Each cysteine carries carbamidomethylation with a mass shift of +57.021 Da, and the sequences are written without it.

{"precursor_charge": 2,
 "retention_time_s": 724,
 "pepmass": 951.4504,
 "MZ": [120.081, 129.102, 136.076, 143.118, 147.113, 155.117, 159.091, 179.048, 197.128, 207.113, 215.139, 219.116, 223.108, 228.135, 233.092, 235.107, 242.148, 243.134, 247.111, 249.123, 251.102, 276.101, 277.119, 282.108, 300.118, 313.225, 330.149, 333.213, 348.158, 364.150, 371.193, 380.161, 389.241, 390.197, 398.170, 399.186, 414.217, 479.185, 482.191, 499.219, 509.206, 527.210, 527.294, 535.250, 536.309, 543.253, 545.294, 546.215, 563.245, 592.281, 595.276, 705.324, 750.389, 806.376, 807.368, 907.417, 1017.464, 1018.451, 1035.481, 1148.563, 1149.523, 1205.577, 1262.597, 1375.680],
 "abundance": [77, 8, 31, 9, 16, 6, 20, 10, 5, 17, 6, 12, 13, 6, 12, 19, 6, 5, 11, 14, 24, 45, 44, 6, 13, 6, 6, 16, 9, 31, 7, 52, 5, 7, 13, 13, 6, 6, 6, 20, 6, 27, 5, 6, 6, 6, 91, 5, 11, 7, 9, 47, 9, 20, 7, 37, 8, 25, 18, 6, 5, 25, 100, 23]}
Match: YSFEIGGLQTTCPDSVK (prob. 0.99)
Mods: only the fixed ones; Chemical formula: C83H128N20O29S; Calculated mass: 1900.8877 Da; Share of listed intensity explained: 78%; Bond coverage: 13 of 16; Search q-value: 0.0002
Annotation:
120.081  imm F
129.102  y1-H2O
136.076  imm Y
147.113  y1
207.113  internal SF-CO
215.139  internal EI-CO
223.108  a2
228.135  internal IGG
233.092  b2-H2O
235.107  internal SF
242.148  internal LQ
243.134  internal EI
249.123  internal FE-CO
251.102  b2
277.119  internal FE
282.108  internal PDS-H2O
300.118  internal PDS
333.213  y3
364.150  internal SFE
380.161  b3-H2O
398.170  b3
399.186  internal PDSV
499.219  a4
509.206  b4-H2O
527.210  b4
545.294  y5
705.324  y6
806.376  y7
907.417  y8
1017.464  y9-H2O
1018.451  y9-NH3
1035.481  y9
1148.563  y10
1205.577  y11
1262.597  y12
1375.680  y13

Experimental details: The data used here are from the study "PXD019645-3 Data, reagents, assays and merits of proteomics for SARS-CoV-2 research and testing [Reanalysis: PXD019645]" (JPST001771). Sample details: material: cells. For digestion, trypsin was used. The data come from Orbitrap Fusion Lumos.